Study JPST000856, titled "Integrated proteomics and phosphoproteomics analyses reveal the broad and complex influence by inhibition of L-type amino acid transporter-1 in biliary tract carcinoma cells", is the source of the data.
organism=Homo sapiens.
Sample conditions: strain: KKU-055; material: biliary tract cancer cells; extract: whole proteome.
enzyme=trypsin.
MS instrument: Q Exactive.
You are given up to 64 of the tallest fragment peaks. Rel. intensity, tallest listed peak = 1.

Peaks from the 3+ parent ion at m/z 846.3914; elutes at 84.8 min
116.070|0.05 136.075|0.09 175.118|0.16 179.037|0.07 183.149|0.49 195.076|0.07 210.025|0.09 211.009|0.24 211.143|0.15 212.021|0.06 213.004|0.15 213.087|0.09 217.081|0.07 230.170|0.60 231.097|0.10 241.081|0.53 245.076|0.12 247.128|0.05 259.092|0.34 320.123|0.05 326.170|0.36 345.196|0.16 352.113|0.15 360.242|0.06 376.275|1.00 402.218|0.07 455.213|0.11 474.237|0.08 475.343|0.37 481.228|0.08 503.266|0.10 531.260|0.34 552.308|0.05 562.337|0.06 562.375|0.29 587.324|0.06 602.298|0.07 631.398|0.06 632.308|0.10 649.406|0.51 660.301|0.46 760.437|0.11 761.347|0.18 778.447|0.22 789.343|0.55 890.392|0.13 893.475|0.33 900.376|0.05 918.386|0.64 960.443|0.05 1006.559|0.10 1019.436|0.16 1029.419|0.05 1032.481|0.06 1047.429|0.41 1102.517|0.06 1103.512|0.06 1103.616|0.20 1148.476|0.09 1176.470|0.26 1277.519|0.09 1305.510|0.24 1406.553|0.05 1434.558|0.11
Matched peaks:
mz,ion
376.275,y1
475.343,y2
562.375,y3
649.406,y4
778.447,y5
893.475,y6
1006.559,y7
1103.616,y8
552.308,y8++
345.196,b1
402.218,b2
531.260,b3
660.301,b4
789.343,b5
918.386,b6
1047.429,b7
1176.470,b8
1305.510,b9
1434.558,b10
631.398,y4-H2O
760.437,y5-H2O
900.376,b6-H2O
1029.419,b7-H2O
503.266,a3
632.308,a4
761.347,a5
890.392,a6
1019.436,a7
1148.476,a8
1277.519,a9
1406.553,a10
183.149,internal PL-CO
211.143,internal PL
217.081,internal ES
231.097,internal EE-CO
241.081,internal EE-H2O
245.076,internal DE
259.092,internal EE
326.170,internal PLD
455.213,internal EPLD
230.170,cleaved tag
Match: (tmt)-DGEEEEEEEEPLDESSVK(tmt) [confident, 99%]
Backbone bonds with an ion: 17 of 17; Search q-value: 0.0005; Stretches of unproven order: none